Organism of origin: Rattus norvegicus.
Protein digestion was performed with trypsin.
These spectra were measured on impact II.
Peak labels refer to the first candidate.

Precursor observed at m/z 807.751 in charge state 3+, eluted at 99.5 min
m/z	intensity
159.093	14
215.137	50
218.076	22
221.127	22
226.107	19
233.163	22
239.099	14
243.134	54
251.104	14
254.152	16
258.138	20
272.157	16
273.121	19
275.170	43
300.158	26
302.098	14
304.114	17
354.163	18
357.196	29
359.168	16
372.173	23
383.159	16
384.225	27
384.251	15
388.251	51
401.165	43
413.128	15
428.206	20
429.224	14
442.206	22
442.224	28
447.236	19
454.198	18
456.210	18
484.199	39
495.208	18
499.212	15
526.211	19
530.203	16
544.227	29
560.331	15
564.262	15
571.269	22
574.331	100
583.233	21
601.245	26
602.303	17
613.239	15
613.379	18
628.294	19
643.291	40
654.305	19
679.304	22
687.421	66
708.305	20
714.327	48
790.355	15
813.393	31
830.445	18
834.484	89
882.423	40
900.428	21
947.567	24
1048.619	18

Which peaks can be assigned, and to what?
275.170 (y2) | 388.251 (y3) | 574.331 (y4) | 687.421 (y5) | 834.484 (y6) | 947.567 (y7) | 1048.619 (y8) | 243.134 (b2) | 372.173 (b3) | 544.227 (b5) | 643.291 (b6) | 714.327 (b7) | 813.393 (b8) | 900.428 (b9) | 354.163 (b3-H2O) | 526.211 (b5-H2O) | 882.423 (b9-H2O) | 215.137 (a2) | 272.157 (int LGT) | 302.098 (int EGD) | 304.114 (int TSD) | 401.165 (int EGDV) | 447.236 (int FLW) | 159.093 (W immonium)

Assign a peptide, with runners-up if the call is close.
LEEGDVAVSLGTSDTLFLWLQK, confident

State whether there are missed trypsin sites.
Count: 0.

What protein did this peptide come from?
Xylulose kinase (Xylb, Q3MIF4), residues 290 to 311.

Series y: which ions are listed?
y2, y3, y4, y5, y6, y7 and y8.